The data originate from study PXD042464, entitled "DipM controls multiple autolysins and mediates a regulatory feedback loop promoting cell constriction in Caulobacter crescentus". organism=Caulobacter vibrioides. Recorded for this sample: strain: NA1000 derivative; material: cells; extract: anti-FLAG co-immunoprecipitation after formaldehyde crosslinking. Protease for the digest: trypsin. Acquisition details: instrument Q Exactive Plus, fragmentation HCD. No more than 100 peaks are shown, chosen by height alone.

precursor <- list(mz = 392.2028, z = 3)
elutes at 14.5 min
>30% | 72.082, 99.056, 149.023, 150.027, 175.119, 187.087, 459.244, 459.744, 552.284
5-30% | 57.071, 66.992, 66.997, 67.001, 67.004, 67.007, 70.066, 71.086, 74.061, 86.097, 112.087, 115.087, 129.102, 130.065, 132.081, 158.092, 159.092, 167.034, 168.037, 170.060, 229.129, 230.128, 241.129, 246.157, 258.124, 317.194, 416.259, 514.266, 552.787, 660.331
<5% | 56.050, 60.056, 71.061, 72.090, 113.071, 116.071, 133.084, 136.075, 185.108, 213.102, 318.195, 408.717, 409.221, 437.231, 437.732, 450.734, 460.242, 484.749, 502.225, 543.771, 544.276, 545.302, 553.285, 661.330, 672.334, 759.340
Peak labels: y1 +R = 175.119; y2 +A = 246.157; y3 +A = 317.194; y4 +V = 416.259; y5 +E = 545.302; y6 +D = 660.331; y7 2+ +R = 408.717; y8 2+ +T = 459.244; y9 2+ +W = 552.284; b2 +AW = 258.124; b6 = 759.340; y1-NH3 = 158.092; y2-NH3 = 229.129; y8-NH3 2+ = 450.734; y9-NH3 2+ = 543.771; a2 = 230.128; TRDE internal = 502.225; imm V = 72.082; imm T = 74.061; imm R-NH3 = 112.087; imm W = 159.092; y3 isotope = 318.195; y8 2+ isotope = 459.744; y8 2+ 2nd isotope = 460.242; y9-NH3 2+ isotope = 544.276; y9 2+ isotope = 552.787; y9 2+ 2nd isotope = 553.285; y6 isotope = 661.330
Candidate peptides: {"AWTRDEVAAR": "99%"}
Formula: C50H79N17O16; Mass error: -2.1 ppm; Bond coverage: 9 of 9; From protein: Succinyl-CoA:3-ketoacid-coenzyme A transferase subunit B (CCNA_00207, A0A0H3C682); Residues: 2-11